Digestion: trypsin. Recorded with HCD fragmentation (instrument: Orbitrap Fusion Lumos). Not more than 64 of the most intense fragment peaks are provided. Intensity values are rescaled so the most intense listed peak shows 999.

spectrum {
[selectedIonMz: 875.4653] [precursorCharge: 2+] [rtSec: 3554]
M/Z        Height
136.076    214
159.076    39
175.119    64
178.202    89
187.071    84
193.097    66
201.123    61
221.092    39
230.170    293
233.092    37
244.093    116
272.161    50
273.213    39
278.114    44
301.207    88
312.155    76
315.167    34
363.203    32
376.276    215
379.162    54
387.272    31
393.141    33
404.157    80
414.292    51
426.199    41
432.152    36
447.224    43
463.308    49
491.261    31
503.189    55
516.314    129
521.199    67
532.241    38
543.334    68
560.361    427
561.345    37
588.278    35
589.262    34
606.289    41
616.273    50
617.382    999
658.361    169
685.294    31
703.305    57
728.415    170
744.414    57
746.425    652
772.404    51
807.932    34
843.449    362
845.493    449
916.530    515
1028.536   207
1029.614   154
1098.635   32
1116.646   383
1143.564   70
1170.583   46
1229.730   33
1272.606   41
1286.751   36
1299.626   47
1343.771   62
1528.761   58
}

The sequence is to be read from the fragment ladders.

The neutral mass is 1748.916 Da for the 2+ precursor at m/z 875.4653.

In the y series, reading runs from the C-terminus and begins at water plus a proton (19.018):
y1 376.276: +357.258 = K(+229.16)
y2 463.308: +87.032 = S
y3 560.361: +97.053 = P
y4 617.382: +57.021 = G
y5 746.425: +129.043 = E
y6 845.493: +99.068 = V
y7 916.530: +71.037 = A
y8 1029.614: +113.084 = L/I
y9 1116.646: +87.032 = S
y10 1229.730: +113.084 = L/I
y11 1286.751: +57.021 = G
y12 1343.771: +57.020 = G
From the end of the y ladder to the whole peptide (MH+): 406.15 = a gap, not read here

b series (read from the N-terminus; start 1.007, a proton):
b? 187.071: +186.064 = a gap that may be W, or A + D, or E + G (this step gives no order)
b? 244.093: +57.022 = G
b? 521.199: +277.106 = a gap that may be N + Y (this step gives no order)

Joining the ladders at b 244.093 and y 1343.771: 163.07 = Y

Reading, N- to C-terminus: <186.064>GYGGLSLAVEGPSK(tmt) (unresolved stretches are given as masses). Leu and Ile weigh the same, so both are written L.

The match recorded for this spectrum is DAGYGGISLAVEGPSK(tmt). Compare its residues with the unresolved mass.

186.064: DA, 186.064 by calculation
Whole peptide: calculated 1748.915 Da, measured 1748.916.

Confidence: almost certain, 99%
Fragment matches:
m/z 136.076: imm Y
m/z 159.076: a2
m/z 187.071: b2
m/z 193.097: internal GY-28
m/z 201.123: internal IS
m/z 221.092: internal GY
m/z 230.170: tag ion
m/z 244.093: b3
m/z 272.161: internal SLA
m/z 278.114: internal GYG
m/z 315.167: internal GGIS
m/z 376.276: y1
m/z 463.308: y2
m/z 503.189: b6-18
m/z 521.199: b6
m/z 543.334: y3-17
m/z 560.361: y3
m/z 616.273: b7-18
m/z 617.382: y4
m/z 703.305: b8-18
m/z 728.415: y5-18
m/z 746.425: y5
m/z 845.493: y6
m/z 916.530: y7
m/z 1029.614: y8
m/z 1098.635: y9-18
m/z 1116.646: y9
m/z 1229.730: y10
m/z 1286.751: y11
m/z 1343.771: y12